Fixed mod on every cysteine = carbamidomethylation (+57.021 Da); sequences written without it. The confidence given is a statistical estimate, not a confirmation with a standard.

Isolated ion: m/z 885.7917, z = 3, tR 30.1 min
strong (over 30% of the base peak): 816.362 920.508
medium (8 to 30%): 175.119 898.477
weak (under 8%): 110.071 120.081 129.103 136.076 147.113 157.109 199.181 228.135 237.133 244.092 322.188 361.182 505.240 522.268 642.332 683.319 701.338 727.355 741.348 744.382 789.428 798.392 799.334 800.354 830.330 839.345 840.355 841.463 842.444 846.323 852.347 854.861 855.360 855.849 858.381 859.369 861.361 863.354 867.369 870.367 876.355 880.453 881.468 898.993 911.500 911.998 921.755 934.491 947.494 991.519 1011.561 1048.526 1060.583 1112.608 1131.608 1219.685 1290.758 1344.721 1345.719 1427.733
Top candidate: RTQWEDPRLENVAITGPAVPYSR 0.90
Elemental formula: C117H183N35O36; Error: -1.2 ppm; Intensity explained: 64%; Source protein: E3 ubiquitin-protein ligase NEDD4 (NEDD4, P46934); Position in protein: 917-939; Taxon: Homo sapiens; Measured neutral mass: 2654.353 Da; Stretches of unproven order: R1-E5, P7-E10, N11-V12, T15-G16, P17-V19, P20-S22
Annotation:
136.076 Y immonium
157.109 y1-18
175.119 y1
244.092 internal EN
505.240 y4-17
522.268 y4
683.319 b5-18
701.338 b5
789.428 y7
798.392 b13(2+)
799.334 b6-17
816.362 b6
911.500 y17-18(2+)
911.998 y17-17(2+)
920.508 y17(2+)
947.494 y9
1060.583 y10
1131.608 y11
1344.721 y13
1345.719 y13 13C

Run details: Species sampled: Homo sapiens. Sample details: strain: U2OS; material: cells; genotype: TMEM55B wild type-GFP expression (adenovirus); extract: GFP pull-down, gel band, chymotrypsin digest. The instrument was Orbitrap Fusion Lumos, and the fragmentation method was HCD.